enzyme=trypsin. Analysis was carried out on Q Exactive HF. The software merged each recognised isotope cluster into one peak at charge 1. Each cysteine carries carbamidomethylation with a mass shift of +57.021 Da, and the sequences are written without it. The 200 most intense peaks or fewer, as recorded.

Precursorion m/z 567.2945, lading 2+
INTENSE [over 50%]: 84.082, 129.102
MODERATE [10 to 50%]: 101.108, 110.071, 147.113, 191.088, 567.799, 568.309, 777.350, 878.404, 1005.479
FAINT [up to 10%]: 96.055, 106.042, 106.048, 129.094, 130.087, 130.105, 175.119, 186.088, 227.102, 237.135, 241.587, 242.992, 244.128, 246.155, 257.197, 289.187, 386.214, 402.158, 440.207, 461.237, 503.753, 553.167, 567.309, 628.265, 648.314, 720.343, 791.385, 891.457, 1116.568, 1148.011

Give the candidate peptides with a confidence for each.
KDVATASGDAAK (0.99)

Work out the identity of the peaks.
| m/z | ion |
|---|---|
| 147.113 | y1 |
| 289.187 | y3 |
| 461.237 | y5 |
| 720.343 | y8 |
| 791.385 | y9 |
| 1005.479 | y11 |
| 244.128 | b2 |
| 129.102 | y1-H2O |
| 130.087 | y1-NH3 |
| 227.102 | b2-NH3 |
| 101.108 | a1 |
| 84.082 | immonium K-NH3 |
| 130.105 | y1-H2O M+1 |